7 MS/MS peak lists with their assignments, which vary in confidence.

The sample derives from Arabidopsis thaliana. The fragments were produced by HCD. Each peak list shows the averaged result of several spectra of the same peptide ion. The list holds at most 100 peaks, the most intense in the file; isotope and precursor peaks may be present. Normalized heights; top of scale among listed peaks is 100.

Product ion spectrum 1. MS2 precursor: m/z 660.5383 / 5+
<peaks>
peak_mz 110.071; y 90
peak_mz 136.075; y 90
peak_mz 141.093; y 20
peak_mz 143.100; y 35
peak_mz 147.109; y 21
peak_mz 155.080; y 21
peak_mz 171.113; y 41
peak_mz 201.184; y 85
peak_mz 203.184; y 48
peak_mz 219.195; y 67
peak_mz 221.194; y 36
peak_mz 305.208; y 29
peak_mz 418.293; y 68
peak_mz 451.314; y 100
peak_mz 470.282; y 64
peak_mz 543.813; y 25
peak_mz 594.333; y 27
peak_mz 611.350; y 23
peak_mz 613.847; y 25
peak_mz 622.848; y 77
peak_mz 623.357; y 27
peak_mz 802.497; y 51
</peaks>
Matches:
1. [+304.2054]-IVGVEHFTGPYVNDGQGPTSVNDC[+57.0215]K[+304.2054], probability 90%
Cleavages seen: 8 of 24
Explained peaks: 451.31 y1; 611.35 y2; 418.29 b1; 802.50 b5; 470.28 b6(2+); 543.81 b7(2+); 594.33 b8(2+); 622.85 b9(2+); 613.85 b9-H2O(2+); 155.08 internal-GP; 110.07 Imm-H; 136.08 Imm-Y; 305.21 whole tag; 623.36 b9(2+) M+1

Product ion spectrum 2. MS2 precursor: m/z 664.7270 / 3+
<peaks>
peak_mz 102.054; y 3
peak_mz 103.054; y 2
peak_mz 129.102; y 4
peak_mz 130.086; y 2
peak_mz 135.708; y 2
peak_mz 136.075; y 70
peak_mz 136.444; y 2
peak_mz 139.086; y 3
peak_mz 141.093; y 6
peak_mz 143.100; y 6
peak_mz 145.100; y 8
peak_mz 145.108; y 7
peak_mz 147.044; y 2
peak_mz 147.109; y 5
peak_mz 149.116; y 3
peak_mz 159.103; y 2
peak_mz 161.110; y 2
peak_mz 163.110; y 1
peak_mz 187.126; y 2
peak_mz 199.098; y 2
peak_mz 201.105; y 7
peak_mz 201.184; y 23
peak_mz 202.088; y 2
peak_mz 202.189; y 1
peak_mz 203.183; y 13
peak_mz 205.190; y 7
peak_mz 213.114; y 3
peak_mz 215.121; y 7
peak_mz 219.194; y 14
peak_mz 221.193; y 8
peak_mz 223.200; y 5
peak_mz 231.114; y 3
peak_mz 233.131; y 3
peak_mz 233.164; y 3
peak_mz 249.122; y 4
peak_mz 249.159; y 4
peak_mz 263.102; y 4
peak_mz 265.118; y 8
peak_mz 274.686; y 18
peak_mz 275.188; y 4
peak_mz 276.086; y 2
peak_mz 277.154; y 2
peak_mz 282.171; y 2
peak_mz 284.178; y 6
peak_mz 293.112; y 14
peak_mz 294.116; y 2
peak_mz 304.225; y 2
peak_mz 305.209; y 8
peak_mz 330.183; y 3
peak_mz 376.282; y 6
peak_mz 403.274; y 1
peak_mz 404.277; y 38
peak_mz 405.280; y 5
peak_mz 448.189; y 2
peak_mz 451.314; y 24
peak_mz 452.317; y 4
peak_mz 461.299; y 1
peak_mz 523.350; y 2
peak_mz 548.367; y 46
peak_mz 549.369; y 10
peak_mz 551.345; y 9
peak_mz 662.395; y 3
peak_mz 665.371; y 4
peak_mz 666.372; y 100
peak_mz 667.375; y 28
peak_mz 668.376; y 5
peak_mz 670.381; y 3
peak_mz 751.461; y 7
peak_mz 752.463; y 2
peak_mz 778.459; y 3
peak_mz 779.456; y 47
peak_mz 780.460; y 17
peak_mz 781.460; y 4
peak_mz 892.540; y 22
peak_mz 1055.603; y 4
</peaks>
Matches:
1. [+304.2054]-VFDIIYEFIPK[+304.2054], probability 99%
Cleavages seen: 8 of 10
Explained peaks: 451.31 y1; 548.37 y2; 274.69 y2(2+); 404.28 b1; 551.35 b2; 666.37 b3; 779.46 b4; 892.54 b5; 1055.60 b6; 376.28 a1; 523.35 a2; 751.46 a4; 249.16 internal-IY-CO; 263.10 internal-FD; 265.12 internal-YE-CO; 277.15 internal-IY; 293.11 internal-YE; 102.05 Imm-E; 136.08 Imm-Y; 305.21 whole tag; 275.19 y2(2+) M+1; 294.12 internal-YE M+1; 405.28 b1 M+1; 452.32 y1 M+1; 549.37 y2 M+1; 667.38 b3 M+1; 668.38 b3 M+2; 752.46 a4 M+1; 780.46 b4 M+1; 781.46 b4 M+2

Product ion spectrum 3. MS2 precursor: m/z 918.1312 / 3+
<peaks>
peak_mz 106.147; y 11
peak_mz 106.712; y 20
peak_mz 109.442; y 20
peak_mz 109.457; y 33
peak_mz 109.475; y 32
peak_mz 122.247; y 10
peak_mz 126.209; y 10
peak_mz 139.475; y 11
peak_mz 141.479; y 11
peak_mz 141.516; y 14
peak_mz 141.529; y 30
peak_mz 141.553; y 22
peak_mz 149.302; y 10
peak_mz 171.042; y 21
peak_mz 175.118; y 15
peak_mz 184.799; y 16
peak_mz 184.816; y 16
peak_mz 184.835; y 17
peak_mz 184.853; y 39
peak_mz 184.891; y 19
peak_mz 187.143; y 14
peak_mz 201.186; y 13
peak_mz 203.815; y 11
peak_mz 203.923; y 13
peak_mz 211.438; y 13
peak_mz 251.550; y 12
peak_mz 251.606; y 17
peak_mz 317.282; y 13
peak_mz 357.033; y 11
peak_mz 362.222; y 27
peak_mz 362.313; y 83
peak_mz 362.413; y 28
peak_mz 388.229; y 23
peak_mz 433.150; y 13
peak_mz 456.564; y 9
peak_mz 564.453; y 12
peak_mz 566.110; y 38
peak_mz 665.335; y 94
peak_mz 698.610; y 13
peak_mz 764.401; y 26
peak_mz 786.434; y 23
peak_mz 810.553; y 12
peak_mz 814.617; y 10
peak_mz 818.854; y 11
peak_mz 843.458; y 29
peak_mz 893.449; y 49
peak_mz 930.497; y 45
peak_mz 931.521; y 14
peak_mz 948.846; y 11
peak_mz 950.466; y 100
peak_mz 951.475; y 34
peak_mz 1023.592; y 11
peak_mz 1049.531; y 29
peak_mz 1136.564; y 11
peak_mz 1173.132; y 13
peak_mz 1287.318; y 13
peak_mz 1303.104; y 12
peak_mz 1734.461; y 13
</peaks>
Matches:
1. [+304.2054]-GTSDVEGVVTLTQ[+0.9840]DDSGPTTVNVR, probability 90%
Cleavages seen: 11 of 23; From protein: Superoxide dismutase [Cu-Zn] 2, chloroplastic (CSD2, O78310); Protein positions: 73-96
Explained peaks: 175.12 y1; 388.23 y3; 786.43 y7; 843.46 y8; 930.50 y9; 362.22 b1; 665.34 b4; 764.40 b5; 893.45 b6; 950.47 b7; 1049.53 b8; 1136.56 y22-H2O(2+); 951.48 b7 M+1

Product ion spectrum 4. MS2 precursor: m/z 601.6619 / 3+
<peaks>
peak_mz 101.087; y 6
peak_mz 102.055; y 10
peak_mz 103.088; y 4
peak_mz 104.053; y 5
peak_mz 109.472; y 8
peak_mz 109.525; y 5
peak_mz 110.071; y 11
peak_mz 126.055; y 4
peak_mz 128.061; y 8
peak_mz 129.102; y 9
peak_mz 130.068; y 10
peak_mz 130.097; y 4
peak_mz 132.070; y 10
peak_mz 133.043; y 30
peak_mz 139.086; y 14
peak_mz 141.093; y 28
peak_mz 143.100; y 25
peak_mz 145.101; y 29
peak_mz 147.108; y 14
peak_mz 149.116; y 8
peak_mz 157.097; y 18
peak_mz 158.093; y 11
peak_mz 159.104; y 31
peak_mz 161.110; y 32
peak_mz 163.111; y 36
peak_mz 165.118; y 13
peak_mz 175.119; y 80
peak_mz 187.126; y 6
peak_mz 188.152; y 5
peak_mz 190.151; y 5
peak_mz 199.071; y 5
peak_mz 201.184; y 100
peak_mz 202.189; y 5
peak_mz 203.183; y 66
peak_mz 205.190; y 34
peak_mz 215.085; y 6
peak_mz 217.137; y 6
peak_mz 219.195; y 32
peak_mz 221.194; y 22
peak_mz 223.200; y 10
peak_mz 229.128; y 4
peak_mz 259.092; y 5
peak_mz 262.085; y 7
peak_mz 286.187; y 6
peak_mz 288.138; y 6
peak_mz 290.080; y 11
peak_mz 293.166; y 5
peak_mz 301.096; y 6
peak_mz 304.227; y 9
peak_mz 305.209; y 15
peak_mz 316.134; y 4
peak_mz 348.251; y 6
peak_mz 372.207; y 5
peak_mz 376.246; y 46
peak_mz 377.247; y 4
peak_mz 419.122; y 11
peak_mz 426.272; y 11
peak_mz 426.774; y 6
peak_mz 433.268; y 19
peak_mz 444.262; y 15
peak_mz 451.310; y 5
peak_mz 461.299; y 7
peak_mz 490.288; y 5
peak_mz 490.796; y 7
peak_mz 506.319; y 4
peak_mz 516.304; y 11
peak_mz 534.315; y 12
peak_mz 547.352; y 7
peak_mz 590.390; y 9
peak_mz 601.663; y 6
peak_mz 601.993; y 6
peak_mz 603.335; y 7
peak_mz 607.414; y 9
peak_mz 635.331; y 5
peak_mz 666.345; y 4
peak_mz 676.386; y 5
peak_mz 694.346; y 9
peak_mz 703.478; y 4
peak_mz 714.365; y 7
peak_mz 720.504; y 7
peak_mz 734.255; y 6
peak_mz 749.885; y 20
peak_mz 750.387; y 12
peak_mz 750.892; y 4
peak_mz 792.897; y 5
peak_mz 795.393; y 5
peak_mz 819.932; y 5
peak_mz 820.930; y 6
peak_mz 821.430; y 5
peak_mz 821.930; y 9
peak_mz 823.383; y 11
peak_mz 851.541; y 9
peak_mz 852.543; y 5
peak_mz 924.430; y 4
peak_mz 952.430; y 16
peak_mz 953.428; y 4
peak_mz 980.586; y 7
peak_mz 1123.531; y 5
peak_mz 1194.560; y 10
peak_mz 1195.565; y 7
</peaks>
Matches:
1. [+304.2054]-AGTC[+57.0215]EEMIK[+304.2054]R, probability 99%
Cleavages seen: 9 of 9
Explained peaks: 175.12 y1; 607.41 y2; 720.50 y3; 851.54 y4; 426.27 y4(2+); 980.59 y5; 490.80 y5(2+); 635.33 y7(2+); 714.37 y9(2+); 376.25 b1; 433.27 b2; 534.32 b3; 694.35 b4; 823.38 b5; 952.43 b6; 158.09 y1-NH3; 590.39 y2-NH3; 703.48 y3-NH3; 516.30 b3-H2O; 348.25 a1; 506.32 a3; 666.35 a4; 795.39 a5; 924.43 a6; 601.66 parent(3+); 419.12 internal-C[+57.0215]EE; 102.06 Imm-E; 104.05 Imm-M; 133.04 Imm-C(cam); 305.21 whole tag; 377.25 b1 M+1; 426.77 y4(2+) M+1; 601.99 parent(3+) M+1; 852.54 y4 M+1; 953.43 b6 M+1

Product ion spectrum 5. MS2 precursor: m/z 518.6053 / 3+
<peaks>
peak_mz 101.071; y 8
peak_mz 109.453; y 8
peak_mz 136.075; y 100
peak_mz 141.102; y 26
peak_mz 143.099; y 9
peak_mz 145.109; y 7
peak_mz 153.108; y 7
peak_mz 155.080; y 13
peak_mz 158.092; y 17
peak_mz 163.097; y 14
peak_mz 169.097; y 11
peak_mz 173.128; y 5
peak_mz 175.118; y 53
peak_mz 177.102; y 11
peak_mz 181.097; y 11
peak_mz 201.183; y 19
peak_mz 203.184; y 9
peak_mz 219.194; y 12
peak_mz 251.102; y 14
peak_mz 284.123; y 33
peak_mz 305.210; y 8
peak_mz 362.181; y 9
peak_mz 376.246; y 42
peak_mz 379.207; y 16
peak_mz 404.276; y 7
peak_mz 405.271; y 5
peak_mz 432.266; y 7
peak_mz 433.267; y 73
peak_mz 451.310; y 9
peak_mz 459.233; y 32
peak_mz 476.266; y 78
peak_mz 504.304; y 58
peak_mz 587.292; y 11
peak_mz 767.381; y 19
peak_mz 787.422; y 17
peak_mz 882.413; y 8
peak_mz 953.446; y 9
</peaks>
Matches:
1. [+304.2054]-AGAPADYQPGFR, probability 99%
Cleavages seen: 9 of 11; From protein: Small ribosomal subunit protein eS10y (RPS10B, Q9FFS8); Protein positions: 142-153
Explained peaks: 175.12 y1; 379.21 y3; 476.27 y4; 767.38 y6; 882.41 y7; 953.45 y8; 376.25 b1; 433.27 b2; 504.30 b3; 787.42 b6; 158.09 y1-NH3; 362.18 y3-NH3; 459.23 y4-NH3; 587.29 y5-NH3; 405.27 a2; 141.10 internal-AP-CO; 155.08 internal-PG; 169.10 internal-AP; 284.12 internal-PAD; 101.07 Imm-Q; 136.08 Imm-Y; 305.21 whole tag

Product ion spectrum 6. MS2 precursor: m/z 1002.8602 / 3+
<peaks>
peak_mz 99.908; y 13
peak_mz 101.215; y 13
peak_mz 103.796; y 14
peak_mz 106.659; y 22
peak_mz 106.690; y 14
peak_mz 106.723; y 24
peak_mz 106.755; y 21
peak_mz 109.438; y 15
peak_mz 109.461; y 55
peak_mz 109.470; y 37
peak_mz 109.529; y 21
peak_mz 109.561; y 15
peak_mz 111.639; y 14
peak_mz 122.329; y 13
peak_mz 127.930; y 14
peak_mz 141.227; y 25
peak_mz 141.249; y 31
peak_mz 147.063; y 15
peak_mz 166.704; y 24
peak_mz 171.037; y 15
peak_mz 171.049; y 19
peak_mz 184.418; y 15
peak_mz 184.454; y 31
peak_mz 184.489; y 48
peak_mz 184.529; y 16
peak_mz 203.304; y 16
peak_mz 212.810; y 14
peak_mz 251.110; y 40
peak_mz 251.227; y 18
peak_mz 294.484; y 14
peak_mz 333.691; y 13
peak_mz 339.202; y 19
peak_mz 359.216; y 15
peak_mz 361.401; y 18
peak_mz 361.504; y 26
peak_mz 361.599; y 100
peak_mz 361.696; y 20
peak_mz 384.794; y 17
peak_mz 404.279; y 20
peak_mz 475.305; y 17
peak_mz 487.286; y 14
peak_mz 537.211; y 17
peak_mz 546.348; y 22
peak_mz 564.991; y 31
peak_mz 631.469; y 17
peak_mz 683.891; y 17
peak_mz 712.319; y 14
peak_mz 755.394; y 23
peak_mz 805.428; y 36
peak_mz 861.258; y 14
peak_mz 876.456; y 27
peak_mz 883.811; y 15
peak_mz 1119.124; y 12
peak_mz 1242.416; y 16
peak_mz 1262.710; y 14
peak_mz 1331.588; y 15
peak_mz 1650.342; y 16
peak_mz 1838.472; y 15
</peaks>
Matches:
1. [+304.2054]-VAASGDASQAFPLQFGSLGPDLMVPAR, probability 60%
Explained peaks: 404.28 b1; 475.31 b2; 546.35 b3; 805.43 b6; 876.46 b7

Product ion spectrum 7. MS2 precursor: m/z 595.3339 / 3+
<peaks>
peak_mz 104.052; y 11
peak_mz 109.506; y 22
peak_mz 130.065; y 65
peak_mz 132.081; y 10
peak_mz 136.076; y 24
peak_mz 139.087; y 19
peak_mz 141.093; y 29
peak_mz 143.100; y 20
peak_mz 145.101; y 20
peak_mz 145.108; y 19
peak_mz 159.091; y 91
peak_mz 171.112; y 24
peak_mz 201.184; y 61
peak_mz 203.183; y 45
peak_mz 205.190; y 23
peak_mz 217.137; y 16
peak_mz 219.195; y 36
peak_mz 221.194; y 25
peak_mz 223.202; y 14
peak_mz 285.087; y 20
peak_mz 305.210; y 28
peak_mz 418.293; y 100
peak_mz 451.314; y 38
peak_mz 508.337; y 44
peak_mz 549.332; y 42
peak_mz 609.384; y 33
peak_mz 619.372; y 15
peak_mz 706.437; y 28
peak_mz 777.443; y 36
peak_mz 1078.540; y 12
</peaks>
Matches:
1. [+304.2054]-IMLDWDPTGK[+304.2054], probability 99%
Cleavages seen: 7 of 9; From protein: Small ribosomal subunit protein uS3z (RPS3A, Q9SIP7); Protein positions: 188-197
Explained peaks: 451.31 y1; 508.34 y2; 609.38 y3; 706.44 y4; 418.29 b1; 549.33 b2; 777.44 b4; 1078.54 b6; 104.05 Imm-M; 159.09 Imm-W; 305.21 whole tag